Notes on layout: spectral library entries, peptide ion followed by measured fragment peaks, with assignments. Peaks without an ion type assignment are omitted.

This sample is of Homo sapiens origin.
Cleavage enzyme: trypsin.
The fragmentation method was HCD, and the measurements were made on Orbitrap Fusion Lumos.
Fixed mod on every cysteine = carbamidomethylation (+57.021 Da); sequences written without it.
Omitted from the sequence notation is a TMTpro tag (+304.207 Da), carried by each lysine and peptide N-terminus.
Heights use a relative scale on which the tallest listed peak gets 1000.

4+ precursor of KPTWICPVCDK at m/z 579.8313
<peaks>
159.092/112 [immonium W]
169.134/306 [internal-PV-CO]
197.128/62 [internal-PV]
305.214/84 [whole tag]
354.687/45 [y3-H2O++]
357.159/109 [internal-CPV]
363.693/88 [y3++]
369.262/161 [b1++]
451.320/429 [y1+]
459.307/64 [b3-H2O++]
461.753/88 [y5++]
468.312/392 [b3++]
561.352/1000 [b4++]
566.347/305 [y2+]
617.894/784 [b5++]
697.909/502 [b6++]
726.377/821 [y3+]
737.516/56 [b1+]
825.445/83 [y4+]
922.497/177 [y5+]
</peaks>
Probability correct: 99%

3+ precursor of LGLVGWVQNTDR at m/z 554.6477
<peaks>
159.092/824 [immonium W]
175.119/293 [y1+]
216.113/126 [internal-GW-CO]
228.134/48 [internal-VQ]
244.108/224 [internal-GW]
290.146/53 [y2+]
305.215/54 [whole tag]
308.146/61 [y5-H2O++]
343.177/50 [internal-VGW]
391.194/62 [y3+]
418.299/160 [b1+]
475.321/577 [b2+]
488.210/68 [y4-NH3+]
505.237/301 [y4+]
560.410/257 [a3+]
588.405/1000 [b3+]
615.285/116 [y5-H2O+]
616.269/201 [y5-NH3+]
633.295/757 [y5+]
687.473/312 [b4+]
732.363/654 [y6+]
744.494/798 [b5+]
902.578/104 [a6+]
918.442/184 [y7+]
930.573/109 [b6+]
958.437/46 [y8-NH3+]
975.463/505 [y8+]
</peaks>
Probability correct: 99%

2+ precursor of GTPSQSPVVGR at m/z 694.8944
<peaks>
175.119/196 [y1+]
232.140/148 [y2+]
305.214/115 [whole tag]
314.182/160 [y3-NH3+]
362.236/166 [b1+]
435.289/128 [a2+]
463.283/513 [b2+]
527.329/293 [y5+]
614.362/153 [y6+]
647.367/110 [b4+]
685.889/444 [parent-H2O++]
775.427/246 [b5+]
844.450/161 [b6-H2O+]
862.458/529 [b6+]
926.505/1000 [y9+]
1027.552/158 [y10+]
1058.579/193 [b8+]
</peaks>
Probability correct: 99%

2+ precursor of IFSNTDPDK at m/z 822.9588
<peaks>
305.214/157 [whole tag]
390.303/171 [a1+]
418.299/400 [b1+]
451.320/366 [y1+]
537.372/56 [a2+]
565.367/145 [b2+]
652.397/65 [b3+]
663.400/1000 [y3+]
766.440/84 [b4+]
778.426/101 [y4+]
813.951/56 [parent-H2O++]
867.488/102 [b5+]
879.478/47 [y5+]
982.516/721 [b6+]
993.519/43 [y6+]
1080.549/75 [y7+]
1194.594/157 [b8+]
1209.609/42 [y8-H2O+]
1227.617/165 [y8+]
</peaks>
Probability correct: 99%

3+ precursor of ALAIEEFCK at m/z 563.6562
<peaks>
120.081/431 [immonium F]
241.082/63 [internal-EE-H2O]
243.134/61 [internal-IE]
259.092/106 [internal-EE]
297.665/30 [y2-NH3++]
305.214/116 [whole tag]
306.179/149 [y2++]
308.106/31 [internal-FC]
376.252/131 [b1+]
451.320/672 [y1+]
489.336/256 [b2+]
532.379/43 [a3+]
560.373/1000 [b3+]
611.351/608 [y2+]
645.462/43 [a4+]
673.457/506 [b4+]
758.419/214 [y3+]
802.499/334 [b5+]
869.452/31 [y4-H2O+]
887.461/83 [y4+]
903.547/39 [a6+]
931.542/334 [b6+]
1016.504/40 [y5+]
</peaks>
Probability correct: 99%